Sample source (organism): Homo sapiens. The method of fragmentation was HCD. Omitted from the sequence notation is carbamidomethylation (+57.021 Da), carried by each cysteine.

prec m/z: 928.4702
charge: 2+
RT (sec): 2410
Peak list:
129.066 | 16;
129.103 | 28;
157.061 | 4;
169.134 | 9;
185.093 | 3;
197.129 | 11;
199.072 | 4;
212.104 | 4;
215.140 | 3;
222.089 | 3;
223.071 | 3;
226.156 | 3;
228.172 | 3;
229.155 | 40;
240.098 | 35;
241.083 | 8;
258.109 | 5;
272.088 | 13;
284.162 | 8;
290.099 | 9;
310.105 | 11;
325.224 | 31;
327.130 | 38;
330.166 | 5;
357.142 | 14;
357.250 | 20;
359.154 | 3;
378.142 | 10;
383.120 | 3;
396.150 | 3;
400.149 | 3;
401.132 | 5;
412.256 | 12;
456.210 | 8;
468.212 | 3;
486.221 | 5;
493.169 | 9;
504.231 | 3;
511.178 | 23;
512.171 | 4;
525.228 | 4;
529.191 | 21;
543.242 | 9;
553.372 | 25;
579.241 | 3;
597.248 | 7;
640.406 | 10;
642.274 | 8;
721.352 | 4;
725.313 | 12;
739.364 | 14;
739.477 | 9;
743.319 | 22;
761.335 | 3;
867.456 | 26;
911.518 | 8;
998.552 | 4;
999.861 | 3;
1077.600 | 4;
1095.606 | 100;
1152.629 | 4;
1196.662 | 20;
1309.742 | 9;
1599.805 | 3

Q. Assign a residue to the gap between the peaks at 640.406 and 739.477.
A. A residue mass of 99.068, that of valine (V), matches the observed gap of 99.071.

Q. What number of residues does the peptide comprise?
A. Residue count: 18.

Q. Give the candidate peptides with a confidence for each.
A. EQSSDLTPSGDVSPVKPL
Estimated probability: 99%

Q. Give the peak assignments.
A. 169.134 [internal PV-CO] | 185.093 [internal PS] | 197.129 [internal PV] | 215.140 [internal LT] | 226.156 [internal KP] | 228.172 [internal VK] | 229.155 [y2] | 240.098 [b2-H2O] | 241.083 [b2-NH3] | 258.109 [b2] | 272.088 [internal SSD-H2O] | 284.162 [internal VSP] | 290.099 [internal SSD] | 325.224 [internal PVK] | 327.130 [b3-H2O] | 330.166 [internal DLT] | 357.142 [internal PSGD] | 357.250 [y3] | 412.256 [internal SPVK] | 456.210 [internal PSGDV] | 529.191 [b5-H2O] | 543.242 [internal PSGDVS] | 553.372 [y5] | 640.406 [y6] | 642.274 [b6-H2O] | 739.477 [y7] | 743.319 [b7-H2O] | 761.335 [b7] | 911.518 [y9] | 998.552 [y10] | 1077.600 [y11-H2O] | 1095.606 [y11] | 1196.662 [y12] | 1309.742 [y13]

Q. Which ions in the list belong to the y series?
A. y2, y3, y5, y6, y7, y9, y10, y11, y12 and y13.

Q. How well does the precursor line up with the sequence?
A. Calculated m/z 928.4678 implies an error of +2.6 ppm.

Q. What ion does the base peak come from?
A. The signal at m/z 1095.606 is annotated y11: the last 11 residues (PSGDVSPVKPL), charge 1+.

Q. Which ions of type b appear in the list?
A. b2 and b7.